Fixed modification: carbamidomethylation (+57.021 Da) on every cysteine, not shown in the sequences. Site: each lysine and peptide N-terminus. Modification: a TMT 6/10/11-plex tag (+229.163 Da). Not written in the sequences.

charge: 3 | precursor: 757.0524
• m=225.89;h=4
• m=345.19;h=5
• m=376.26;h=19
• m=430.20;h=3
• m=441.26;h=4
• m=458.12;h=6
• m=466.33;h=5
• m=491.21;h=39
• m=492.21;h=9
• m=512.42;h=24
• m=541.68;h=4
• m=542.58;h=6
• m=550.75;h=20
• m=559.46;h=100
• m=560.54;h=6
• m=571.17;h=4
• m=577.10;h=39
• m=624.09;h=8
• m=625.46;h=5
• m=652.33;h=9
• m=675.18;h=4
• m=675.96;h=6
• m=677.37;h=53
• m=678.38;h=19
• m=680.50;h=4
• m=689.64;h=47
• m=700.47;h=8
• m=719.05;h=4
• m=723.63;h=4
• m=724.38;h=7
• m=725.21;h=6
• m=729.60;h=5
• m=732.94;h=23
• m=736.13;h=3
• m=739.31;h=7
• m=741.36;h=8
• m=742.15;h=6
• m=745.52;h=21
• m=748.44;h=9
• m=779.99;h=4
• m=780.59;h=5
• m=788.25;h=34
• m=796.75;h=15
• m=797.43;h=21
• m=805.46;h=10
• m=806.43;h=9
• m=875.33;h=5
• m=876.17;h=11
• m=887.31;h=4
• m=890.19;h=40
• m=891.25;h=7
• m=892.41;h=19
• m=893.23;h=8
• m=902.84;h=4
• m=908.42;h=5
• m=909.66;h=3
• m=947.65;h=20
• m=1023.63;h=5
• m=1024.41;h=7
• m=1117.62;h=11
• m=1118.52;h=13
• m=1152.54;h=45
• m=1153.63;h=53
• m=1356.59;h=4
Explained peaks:
376.26: y1
491.21: y2
677.37: y3
805.46: y4
892.41: y5
1117.62: y7
559.46: y7^2
624.09: y8^2
745.52: y10^2
466.33: b2
652.33: b3
908.42: b5
1023.63: b6
512.42: b6^2
1152.54: b7
577.10: b7^2
625.46: b8^2
689.64: b9^2
732.94: b10^2
796.75: b11^2
890.19: b12^2
947.65: b13^2
680.50: b9-H2O^2
550.75: y7-NH3^2 or y7-H2O^2
492.21: y2+i
678.38: y3+i
893.23: y5+i
Best match: HVWQQDEPQSQWDK, firm
Formula: C96[13C]8H151N25[15N]2O30; Calculated mass: 2268.1329 Da; Precursor error: +1.1 ppm; Explained intensity: 67%; Cleavages seen: 12 of 13; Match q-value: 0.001; Source protein: Apolipoprotein A-I (Apoa1, Q00623); Residues: 20-33; Protein's organism: Mus musculus; Precursor neutral mass: 2268.135 Da; Peptide ends: one end was not made by the enzyme

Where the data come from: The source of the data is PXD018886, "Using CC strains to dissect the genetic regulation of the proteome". Taxonomy: Mus musculus. The protein sample was treated with trypsin for digestion. How were the spectra acquired? On Orbitrap Fusion Lumos, using CID. Low-resolution MS/MS; allow 0.5 m/z on fragment masses.